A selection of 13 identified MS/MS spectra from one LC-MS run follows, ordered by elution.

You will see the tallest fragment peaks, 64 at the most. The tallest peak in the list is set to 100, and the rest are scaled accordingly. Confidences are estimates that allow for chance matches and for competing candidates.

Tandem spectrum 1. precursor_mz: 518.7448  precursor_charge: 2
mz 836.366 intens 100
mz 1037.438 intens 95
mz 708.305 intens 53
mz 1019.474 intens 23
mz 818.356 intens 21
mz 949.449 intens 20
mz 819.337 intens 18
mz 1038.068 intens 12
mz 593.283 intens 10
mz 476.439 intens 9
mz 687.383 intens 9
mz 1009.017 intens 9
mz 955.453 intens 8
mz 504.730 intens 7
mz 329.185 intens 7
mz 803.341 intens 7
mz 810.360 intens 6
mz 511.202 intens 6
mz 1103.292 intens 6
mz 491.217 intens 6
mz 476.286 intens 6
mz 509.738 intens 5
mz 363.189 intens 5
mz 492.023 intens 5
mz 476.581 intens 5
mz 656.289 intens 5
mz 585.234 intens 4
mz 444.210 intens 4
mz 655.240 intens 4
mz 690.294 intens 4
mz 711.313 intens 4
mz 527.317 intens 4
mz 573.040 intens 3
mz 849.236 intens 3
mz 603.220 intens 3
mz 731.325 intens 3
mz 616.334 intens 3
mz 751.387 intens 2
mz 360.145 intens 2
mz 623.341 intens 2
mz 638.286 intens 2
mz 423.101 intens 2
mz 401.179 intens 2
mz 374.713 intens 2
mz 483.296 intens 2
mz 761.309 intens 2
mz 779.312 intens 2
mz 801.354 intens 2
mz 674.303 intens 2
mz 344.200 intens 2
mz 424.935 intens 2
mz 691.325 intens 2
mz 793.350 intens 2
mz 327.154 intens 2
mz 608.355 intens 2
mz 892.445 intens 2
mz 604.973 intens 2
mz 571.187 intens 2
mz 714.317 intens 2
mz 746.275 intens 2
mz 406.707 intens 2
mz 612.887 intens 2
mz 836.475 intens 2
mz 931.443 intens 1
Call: SLQDTEEKS
Match confidence: very high
Not ruled out: none
Matched intensity: 48%; Species: Homo sapiens
Peaks accounted for:
- 836.366: y7
- 708.305: y6
- 818.356: y7-H2O
- 949.449: y8
- 819.337: y7-NH3
- 593.283: y5
- 329.185: b3
- 803.341: b7
- 509.738: prec-H2O++
- 363.189: y3
- 656.289: b6-H2O
- 444.210: b4
- 690.294: y6-H2O
- 360.145: int. TEE
- 674.303: b6
- 931.443: b8

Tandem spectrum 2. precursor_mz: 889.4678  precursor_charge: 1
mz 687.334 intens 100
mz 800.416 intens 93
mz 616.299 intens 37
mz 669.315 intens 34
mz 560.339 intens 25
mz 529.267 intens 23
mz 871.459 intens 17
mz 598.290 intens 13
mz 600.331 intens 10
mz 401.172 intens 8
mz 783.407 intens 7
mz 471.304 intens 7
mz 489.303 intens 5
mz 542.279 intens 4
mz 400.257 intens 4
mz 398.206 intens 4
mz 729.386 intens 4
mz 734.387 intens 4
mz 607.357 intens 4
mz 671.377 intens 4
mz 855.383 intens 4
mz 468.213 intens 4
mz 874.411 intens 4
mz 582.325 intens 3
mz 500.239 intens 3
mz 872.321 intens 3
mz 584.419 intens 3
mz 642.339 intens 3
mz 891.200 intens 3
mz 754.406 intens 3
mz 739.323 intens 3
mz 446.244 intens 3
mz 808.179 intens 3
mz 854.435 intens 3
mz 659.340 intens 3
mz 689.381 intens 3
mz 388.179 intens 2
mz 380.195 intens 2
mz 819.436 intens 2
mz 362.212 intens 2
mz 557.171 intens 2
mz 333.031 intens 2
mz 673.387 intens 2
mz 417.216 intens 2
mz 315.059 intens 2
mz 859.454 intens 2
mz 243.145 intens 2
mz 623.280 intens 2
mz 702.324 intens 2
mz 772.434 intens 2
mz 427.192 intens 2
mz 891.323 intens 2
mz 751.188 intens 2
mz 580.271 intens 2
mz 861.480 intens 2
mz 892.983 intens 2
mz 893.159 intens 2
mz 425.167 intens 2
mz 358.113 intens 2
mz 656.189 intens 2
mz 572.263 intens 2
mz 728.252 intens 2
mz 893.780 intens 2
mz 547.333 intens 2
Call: AEEAKSAIA
Match confidence: very high
Not ruled out: none
Matched intensity: 75%; Species: Homo sapiens
Peaks accounted for:
- 687.334: b7
- 800.416: b8
- 616.299: b6
- 669.315: b7-H2O
- 560.339: y6
- 529.267: b5
- 871.459: prec-H2O
- 598.290: b6-H2O
- 401.172: b4
- 783.407: b8-NH3
- 471.304: y5-H2O
- 489.303: y5
- 400.257: int. KSAI
- 671.377: y7-H2O
- 659.340: a7
- 689.381: y7

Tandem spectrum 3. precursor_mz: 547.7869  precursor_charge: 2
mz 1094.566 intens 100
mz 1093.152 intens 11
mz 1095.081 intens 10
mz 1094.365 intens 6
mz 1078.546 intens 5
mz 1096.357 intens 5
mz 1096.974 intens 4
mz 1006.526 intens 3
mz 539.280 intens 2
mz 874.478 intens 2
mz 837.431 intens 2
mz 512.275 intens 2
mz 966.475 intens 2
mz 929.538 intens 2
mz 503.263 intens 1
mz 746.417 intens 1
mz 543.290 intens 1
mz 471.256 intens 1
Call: KEVNKFQMA
Match confidence: high
Not ruled out: none
Matched intensity: 69%; Species: Homo sapiens
Peaks accounted for:
- 1094.566: prec
- 874.478: b7
- 837.431: y7
- 966.475: y8
- 503.263: b8++
- 746.417: b6
- 471.256: b4

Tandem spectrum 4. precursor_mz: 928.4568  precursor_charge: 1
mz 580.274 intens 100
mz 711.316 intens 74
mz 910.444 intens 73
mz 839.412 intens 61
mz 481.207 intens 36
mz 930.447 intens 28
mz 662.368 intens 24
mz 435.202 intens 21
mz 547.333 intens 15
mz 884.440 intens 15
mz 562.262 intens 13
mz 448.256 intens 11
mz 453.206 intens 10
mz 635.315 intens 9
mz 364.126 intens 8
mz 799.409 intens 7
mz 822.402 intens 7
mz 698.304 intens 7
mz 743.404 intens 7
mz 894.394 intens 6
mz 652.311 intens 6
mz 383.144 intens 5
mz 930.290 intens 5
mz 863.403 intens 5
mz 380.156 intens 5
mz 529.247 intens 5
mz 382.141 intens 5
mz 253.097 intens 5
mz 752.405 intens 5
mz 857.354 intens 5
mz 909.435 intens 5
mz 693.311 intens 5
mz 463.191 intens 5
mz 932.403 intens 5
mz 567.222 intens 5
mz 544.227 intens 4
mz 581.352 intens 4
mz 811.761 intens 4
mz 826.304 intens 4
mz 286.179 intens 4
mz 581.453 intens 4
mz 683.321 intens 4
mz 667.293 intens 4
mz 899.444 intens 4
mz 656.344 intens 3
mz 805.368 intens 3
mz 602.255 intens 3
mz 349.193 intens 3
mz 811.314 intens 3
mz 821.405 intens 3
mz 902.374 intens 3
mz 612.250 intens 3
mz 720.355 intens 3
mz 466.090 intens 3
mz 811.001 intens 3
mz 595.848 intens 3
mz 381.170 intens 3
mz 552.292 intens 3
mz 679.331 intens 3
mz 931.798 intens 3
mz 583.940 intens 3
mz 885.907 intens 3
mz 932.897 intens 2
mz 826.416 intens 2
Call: EHDVVMKA
Match confidence: very high
Not ruled out: none
Matched intensity: 66%; Species: Homo sapiens
Peaks accounted for:
- 580.274: b5
- 711.316: b6
- 910.444: prec-H2O
- 839.412: b7
- 481.207: b4
- 662.368: y6
- 547.333: y5
- 562.262: b5-H2O
- 448.256: y4
- 453.206: a4
- 799.409: y7
- 822.402: b7-NH3
- 382.141: b3
- 253.097: int. HD
- 693.311: b6-H2O
- 463.191: b4-H2O
- 683.321: a6
- 349.193: y3
- 821.405: b7-H2O

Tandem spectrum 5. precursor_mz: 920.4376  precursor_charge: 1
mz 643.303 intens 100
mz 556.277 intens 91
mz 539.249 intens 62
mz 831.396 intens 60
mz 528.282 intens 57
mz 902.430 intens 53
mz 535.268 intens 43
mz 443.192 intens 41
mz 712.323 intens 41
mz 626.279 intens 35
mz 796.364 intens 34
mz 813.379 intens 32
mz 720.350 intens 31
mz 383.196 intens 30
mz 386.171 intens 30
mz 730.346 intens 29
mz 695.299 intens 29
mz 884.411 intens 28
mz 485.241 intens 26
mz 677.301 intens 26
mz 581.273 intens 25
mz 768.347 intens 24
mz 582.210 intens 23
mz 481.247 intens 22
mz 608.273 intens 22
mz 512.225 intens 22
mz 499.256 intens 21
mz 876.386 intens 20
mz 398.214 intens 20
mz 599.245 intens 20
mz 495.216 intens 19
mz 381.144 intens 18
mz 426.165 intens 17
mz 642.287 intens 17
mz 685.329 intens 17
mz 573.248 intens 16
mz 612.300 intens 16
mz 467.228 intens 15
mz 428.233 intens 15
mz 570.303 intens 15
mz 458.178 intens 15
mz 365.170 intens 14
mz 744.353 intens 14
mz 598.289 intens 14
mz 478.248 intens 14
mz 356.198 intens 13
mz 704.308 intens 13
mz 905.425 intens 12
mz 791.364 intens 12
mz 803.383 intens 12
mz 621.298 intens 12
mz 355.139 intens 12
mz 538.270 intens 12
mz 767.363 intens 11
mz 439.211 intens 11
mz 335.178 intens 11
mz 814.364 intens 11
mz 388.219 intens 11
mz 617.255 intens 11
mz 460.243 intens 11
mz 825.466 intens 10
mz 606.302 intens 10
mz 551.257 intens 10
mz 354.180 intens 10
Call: AENAGLSSTA
Match confidence: very high
Not ruled out: none
Matched intensity: 52%; Species: Homo sapiens
Peaks accounted for:
- 643.303: b7
- 556.277: b6
- 539.249: b6-NH3
- 831.396: b9
- 528.282: a6
- 902.430: prec-H2O
- 535.268: y6
- 443.192: b5
- 712.323: b8-H2O
- 626.279: b7-NH3
- 813.379: b9-H2O
- 720.350: y8
- 386.171: b4
- 730.346: b8
- 426.165: b5-NH3
- 365.170: y4
- 478.248: y5
- 356.198: int. NAGL
- 538.270: b6-H2O
- 814.364: b9-NH3
- 460.243: y5-H2O
- 606.302: y7

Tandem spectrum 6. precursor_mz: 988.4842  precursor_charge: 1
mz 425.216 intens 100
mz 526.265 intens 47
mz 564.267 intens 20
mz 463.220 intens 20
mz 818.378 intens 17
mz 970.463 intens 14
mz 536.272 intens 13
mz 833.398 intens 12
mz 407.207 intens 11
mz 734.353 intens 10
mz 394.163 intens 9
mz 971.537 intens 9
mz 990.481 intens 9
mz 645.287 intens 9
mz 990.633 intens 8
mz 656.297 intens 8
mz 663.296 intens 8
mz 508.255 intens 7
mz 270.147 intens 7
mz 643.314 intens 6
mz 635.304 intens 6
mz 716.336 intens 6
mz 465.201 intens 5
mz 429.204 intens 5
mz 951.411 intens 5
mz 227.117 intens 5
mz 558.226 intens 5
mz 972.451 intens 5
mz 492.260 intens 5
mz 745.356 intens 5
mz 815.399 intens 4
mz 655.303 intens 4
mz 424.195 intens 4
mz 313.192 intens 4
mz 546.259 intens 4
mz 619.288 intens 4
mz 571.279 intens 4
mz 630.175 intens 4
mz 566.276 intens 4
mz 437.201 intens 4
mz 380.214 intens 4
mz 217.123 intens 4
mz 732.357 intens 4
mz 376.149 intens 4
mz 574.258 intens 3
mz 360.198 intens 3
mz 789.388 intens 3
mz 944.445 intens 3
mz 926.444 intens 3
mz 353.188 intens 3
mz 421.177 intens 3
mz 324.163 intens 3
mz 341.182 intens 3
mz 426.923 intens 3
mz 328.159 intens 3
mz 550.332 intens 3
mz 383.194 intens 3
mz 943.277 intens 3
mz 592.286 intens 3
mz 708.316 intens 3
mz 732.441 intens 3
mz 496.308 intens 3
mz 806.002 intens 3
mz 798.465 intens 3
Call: AVYETPTAH
Match confidence: very high
Not ruled out: none
Matched intensity: 61%; Species: Homo sapiens
Peaks accounted for:
- 425.216: y4
- 526.265: y5
- 564.267: b5
- 463.220: b4
- 818.378: y7
- 970.463: prec-H2O
- 536.272: a5
- 833.398: b8
- 407.207: y4-H2O
- 394.163: int. YET
- 508.255: y5-H2O
- 270.147: int. PTA
- 643.314: b6-H2O
- 429.204: int. ETPT
- 227.117: y2
- 815.399: b8-H2O
- 655.303: y6
- 546.259: b5-H2O
- 376.149: int. YET-H2O
- 328.159: y3

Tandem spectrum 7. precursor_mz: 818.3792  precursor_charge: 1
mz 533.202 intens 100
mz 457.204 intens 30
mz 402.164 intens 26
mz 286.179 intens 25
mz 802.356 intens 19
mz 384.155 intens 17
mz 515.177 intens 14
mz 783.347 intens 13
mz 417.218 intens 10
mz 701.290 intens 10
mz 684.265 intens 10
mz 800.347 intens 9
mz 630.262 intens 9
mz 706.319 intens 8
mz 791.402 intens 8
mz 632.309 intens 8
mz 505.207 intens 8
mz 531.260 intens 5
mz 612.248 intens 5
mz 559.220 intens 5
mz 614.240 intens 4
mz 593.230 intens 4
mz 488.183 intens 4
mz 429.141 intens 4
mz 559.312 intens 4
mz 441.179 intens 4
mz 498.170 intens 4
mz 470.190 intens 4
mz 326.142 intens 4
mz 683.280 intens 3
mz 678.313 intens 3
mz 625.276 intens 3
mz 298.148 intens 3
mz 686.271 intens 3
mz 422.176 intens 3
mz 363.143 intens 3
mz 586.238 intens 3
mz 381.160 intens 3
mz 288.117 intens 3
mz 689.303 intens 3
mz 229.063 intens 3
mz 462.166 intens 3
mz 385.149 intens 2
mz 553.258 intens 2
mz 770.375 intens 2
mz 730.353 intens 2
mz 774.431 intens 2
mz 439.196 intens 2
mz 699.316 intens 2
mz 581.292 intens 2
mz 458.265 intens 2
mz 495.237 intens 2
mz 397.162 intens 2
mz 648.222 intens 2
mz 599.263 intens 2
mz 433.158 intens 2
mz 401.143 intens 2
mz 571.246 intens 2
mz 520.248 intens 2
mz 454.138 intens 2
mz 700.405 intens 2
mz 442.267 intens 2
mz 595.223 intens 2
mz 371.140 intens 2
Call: DATNMPAV
Match confidence: very high
Not ruled out: none
Matched intensity: 54%; Species: Homo sapiens
Peaks accounted for:
- 533.202: b5
- 402.164: b4
- 286.179: y3
- 384.155: b4-H2O
- 417.218: y4
- 701.290: b7
- 684.265: b7-NH3
- 800.347: prec-H2O
- 630.262: b6
- 632.309: y6
- 505.207: a5
- 531.260: y5
- 612.248: b6-H2O
- 683.280: b7-H2O
- 288.117: b3

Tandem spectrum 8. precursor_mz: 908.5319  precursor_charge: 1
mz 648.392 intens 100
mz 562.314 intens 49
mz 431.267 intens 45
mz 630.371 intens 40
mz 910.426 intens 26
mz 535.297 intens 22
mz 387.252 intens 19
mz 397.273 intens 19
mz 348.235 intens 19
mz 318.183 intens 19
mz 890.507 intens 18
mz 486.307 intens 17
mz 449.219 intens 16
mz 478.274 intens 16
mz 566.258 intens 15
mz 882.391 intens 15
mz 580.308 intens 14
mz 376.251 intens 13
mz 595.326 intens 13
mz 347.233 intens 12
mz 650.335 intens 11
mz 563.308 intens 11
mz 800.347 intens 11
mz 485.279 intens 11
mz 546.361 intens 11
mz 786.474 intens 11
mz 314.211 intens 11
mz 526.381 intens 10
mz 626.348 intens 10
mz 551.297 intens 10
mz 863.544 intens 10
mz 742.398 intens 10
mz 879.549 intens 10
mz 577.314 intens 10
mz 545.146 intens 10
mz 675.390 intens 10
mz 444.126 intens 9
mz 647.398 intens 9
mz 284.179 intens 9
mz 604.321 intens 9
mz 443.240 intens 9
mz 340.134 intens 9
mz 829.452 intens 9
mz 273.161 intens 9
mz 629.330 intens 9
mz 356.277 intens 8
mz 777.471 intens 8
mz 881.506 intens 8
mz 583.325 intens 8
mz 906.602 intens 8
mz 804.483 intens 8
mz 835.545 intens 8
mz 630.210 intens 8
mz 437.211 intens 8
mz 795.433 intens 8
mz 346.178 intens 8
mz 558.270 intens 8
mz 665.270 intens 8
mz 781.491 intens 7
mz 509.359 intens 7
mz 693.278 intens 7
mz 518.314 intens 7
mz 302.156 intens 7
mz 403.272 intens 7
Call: LFIGMISK
Match confidence: very high
Not ruled out: none
Matched intensity: 41%; Species: Homo sapiens
Peaks accounted for:
- 648.392: y6
- 562.314: b5
- 431.267: b4
- 630.371: y6-H2O
- 535.297: y5
- 318.183: int. FIG
- 890.507: prec-H2O
- 478.274: y4
- 347.233: y3
- 563.308: b5 iso1
- 675.390: b6
- 647.398: a6
- 795.433: y7
- 302.156: int. IGM
- 403.272: a4

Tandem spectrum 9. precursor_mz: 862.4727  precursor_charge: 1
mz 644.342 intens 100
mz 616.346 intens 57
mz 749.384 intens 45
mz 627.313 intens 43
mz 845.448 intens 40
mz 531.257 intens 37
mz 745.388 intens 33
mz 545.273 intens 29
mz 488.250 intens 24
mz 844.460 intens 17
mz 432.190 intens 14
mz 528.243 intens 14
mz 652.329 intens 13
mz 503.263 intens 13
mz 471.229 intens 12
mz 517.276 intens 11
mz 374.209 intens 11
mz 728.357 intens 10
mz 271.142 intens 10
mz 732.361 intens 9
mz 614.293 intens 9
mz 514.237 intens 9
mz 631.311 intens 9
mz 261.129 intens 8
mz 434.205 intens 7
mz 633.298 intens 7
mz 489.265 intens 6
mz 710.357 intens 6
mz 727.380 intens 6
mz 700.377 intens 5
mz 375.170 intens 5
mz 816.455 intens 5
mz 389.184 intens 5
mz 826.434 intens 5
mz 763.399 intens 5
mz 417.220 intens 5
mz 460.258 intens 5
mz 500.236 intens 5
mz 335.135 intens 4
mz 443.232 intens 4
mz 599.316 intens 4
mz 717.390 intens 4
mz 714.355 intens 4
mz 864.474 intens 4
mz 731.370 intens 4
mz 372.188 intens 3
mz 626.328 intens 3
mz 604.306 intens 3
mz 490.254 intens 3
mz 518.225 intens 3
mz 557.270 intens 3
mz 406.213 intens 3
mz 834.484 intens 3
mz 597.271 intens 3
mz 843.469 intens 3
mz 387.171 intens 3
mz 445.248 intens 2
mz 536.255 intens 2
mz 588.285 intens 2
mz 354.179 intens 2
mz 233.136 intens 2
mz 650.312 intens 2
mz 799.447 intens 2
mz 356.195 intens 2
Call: LPYNGVTV
Match confidence: very high
Not ruled out: none
Matched intensity: 79%; Species: Homo sapiens
Peaks accounted for:
- 644.342: b6
- 616.346: a6
- 749.384: y7
- 627.313: b6-NH3
- 845.448: prec-NH3
- 531.257: int. PYNGV
- 745.388: b7
- 545.273: b5
- 488.250: b4
- 844.460: prec-H2O
- 432.190: int. PYNG
- 528.243: b5-NH3
- 652.329: y6
- 471.229: b4-NH3
- 517.276: a5
- 374.209: b3
- 728.357: b7-NH3
- 271.142: int. NGV
- 732.361: y7-NH3
- 434.205: int. YNGV
- 489.265: y5
- 727.380: b7-H2O
- 375.170: int. PYN
- 460.258: a4
- 335.135: int. YNG
- 717.390: a7
- 731.370: y7-H2O
- 372.188: int. NGVT
- 626.328: b6-H2O

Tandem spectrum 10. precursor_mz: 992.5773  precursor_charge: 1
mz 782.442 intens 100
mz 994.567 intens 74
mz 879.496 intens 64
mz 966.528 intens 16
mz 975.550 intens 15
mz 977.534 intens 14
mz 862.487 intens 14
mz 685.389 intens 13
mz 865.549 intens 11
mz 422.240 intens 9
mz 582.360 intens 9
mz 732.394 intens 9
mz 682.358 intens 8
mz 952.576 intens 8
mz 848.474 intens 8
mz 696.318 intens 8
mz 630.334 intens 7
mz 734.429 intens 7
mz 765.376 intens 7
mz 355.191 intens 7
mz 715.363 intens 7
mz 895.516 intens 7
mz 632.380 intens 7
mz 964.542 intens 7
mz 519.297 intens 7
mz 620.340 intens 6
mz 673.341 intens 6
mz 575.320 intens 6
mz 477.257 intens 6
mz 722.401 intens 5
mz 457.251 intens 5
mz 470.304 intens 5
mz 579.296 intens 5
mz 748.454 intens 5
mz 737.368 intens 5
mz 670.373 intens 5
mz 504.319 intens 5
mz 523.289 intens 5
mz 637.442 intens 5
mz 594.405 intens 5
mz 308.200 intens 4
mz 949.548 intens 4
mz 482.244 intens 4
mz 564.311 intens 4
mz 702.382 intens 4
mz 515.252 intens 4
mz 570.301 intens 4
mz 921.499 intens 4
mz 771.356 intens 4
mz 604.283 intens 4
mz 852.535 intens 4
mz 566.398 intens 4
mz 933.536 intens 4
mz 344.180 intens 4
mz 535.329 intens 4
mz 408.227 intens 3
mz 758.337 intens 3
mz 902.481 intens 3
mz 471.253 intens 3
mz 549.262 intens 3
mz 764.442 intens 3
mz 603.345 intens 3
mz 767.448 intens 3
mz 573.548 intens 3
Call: LPPPVQTQI
Match confidence: very high
Not ruled out: none
Matched intensity: 39%; Species: Homo sapiens
Peaks accounted for:
- 782.442: y7
- 879.496: y8
- 975.550: prec-NH3
- 685.389: y6
- 422.240: int. PPVQ
- 632.380: b6
- 519.297: int. PPPVQ
- 620.340: int. PPPVQT
- 504.319: b5
- 523.289: int. PPVQT
- 308.200: b3
- 471.253: y4-H2O

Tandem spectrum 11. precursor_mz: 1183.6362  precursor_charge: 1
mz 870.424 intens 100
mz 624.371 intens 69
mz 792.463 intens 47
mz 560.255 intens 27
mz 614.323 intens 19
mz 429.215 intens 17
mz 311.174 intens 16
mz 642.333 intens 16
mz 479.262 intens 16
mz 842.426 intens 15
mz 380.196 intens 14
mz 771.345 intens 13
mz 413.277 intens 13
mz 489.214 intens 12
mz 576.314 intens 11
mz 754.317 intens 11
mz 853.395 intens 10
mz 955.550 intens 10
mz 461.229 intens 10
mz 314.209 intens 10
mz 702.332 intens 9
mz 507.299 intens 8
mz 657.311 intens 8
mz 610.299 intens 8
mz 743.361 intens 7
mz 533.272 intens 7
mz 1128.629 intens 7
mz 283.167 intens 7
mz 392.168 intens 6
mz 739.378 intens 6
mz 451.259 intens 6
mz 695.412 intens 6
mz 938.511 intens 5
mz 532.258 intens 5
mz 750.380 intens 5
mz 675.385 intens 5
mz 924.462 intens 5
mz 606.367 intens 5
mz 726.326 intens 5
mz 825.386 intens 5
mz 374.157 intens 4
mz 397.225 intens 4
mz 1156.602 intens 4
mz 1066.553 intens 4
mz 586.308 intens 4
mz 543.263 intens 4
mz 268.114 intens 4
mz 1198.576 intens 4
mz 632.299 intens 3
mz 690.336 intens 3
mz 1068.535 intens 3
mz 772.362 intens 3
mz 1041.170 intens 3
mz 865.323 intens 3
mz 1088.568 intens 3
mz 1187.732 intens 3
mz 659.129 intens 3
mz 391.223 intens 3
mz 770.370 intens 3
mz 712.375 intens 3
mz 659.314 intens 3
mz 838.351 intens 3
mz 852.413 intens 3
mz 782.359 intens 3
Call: MPYPAPNVPVV
Match confidence: very high
Not ruled out: none
Matched intensity: 70%; Species: Homo sapiens
Peaks accounted for:
- 870.424: b8
- 624.371: y6
- 792.463: y8
- 560.255: b5
- 429.215: int. PYPA
- 311.174: int. PNV
- 479.262: int. PAPNV
- 842.426: a8
- 380.196: int. PAPN
- 771.345: b7
- 413.277: y4
- 489.214: b4
- 576.314: int. PAPNVP
- 754.317: b7-NH3
- 853.395: b8-NH3
- 461.229: a4
- 314.209: y3
- 507.299: int. PNVPV
- 657.311: b6
- 743.361: a7
- 392.168: b3
- 695.412: y7
- 938.511: y9-NH3
- 532.258: a5
- 1066.553: b10
- 852.413: b8-H2O

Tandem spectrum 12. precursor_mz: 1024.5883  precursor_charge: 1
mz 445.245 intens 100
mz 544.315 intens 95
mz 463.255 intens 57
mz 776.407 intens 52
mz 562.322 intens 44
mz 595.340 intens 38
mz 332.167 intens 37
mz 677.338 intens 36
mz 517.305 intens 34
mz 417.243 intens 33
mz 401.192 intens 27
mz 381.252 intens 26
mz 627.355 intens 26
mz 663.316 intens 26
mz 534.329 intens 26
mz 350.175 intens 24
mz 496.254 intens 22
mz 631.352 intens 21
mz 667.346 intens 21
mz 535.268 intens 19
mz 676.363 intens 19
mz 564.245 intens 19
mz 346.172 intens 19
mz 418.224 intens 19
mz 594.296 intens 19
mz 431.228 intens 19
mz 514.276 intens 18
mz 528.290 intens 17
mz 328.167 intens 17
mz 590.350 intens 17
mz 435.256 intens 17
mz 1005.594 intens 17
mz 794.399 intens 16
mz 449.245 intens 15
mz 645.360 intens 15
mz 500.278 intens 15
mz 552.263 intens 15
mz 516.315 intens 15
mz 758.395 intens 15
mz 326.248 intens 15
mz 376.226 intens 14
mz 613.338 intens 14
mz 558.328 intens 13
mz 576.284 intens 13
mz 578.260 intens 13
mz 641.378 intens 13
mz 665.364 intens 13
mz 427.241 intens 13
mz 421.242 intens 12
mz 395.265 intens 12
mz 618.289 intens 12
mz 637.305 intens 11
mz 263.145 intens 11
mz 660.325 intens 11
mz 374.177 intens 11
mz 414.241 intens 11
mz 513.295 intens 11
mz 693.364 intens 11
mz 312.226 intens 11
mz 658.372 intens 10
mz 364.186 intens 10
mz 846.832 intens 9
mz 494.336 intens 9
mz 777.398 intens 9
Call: VLYSVMTLV
Match confidence: very high
Not ruled out: none
Matched intensity: 41%; Species: Homo sapiens
Peaks accounted for:
- 445.245: b4-H2O
- 544.315: b5-H2O
- 463.255: b4
- 776.407: b7-H2O
- 562.322: b5
- 332.167: int. VMT
- 534.329: a5
- 350.175: int. YSV
- 631.352: y6-H2O
- 346.172: int. LYS-H2O
- 435.256: a4
- 794.399: b7
- 376.226: b3
- 665.364: a6
- 693.364: b6
- 364.186: int. LYS
- 777.398: b7-H2O iso1

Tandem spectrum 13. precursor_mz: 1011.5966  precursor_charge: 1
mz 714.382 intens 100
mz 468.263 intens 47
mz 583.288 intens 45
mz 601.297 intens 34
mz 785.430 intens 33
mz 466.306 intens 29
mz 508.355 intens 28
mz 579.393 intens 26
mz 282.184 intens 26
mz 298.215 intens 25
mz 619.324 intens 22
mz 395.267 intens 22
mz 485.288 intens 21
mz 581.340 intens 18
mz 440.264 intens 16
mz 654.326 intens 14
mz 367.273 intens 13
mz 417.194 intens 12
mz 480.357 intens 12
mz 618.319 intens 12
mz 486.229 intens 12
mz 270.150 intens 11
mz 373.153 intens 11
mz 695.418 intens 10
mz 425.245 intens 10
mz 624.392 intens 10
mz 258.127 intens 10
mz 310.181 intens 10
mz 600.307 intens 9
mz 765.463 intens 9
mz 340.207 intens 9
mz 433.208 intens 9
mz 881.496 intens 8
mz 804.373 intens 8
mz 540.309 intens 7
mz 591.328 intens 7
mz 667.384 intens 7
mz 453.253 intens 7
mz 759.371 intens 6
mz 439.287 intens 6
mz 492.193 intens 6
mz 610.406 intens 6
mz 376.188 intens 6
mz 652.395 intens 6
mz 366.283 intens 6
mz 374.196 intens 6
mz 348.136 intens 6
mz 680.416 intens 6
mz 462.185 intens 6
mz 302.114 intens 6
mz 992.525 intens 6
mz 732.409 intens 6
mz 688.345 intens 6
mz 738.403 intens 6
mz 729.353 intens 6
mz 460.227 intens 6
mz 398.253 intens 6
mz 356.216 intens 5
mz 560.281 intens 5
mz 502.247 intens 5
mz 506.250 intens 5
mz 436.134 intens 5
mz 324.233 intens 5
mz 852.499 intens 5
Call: ILAPLAWDL
Match confidence: very high
Not ruled out: none
Matched intensity: 48%; Species: Homo sapiens
Peaks accounted for:
- 714.382: y6
- 468.263: int. PLAW
- 583.288: int. PLAWD
- 785.430: y7
- 508.355: b5
- 579.393: b6
- 282.184: int. LAP
- 298.215: b3
- 395.267: b4
- 367.273: a4
- 480.357: a5
- 486.229: y4-H2O
- 373.153: int. AWD
- 765.463: b7
- 433.208: y3

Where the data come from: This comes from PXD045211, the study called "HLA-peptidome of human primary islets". This one is from Homo sapiens. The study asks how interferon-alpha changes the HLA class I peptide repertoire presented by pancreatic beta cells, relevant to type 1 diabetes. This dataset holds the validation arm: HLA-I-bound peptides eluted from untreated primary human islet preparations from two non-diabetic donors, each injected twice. Islets lysed by bead beating in IGEPAL buffer; HLA-I complexes immunoprecipitated with W6/32 beads, peptides acid-eluted, 5 kDa filtered, C18 cleaned; nanoElute Aurora C18 60 min gradient on timsTOF SCP, DDA-PASEF. The sample: material: pancreatic islets; clinical group: non-diabetic donor; treatment: none (untreated); extract: HLA class I-bound peptides (W6/32 immunoprecipitation). Was there a digestion step? No, the peptides were measured without protease treatment. Instrument | timsTOF SCP.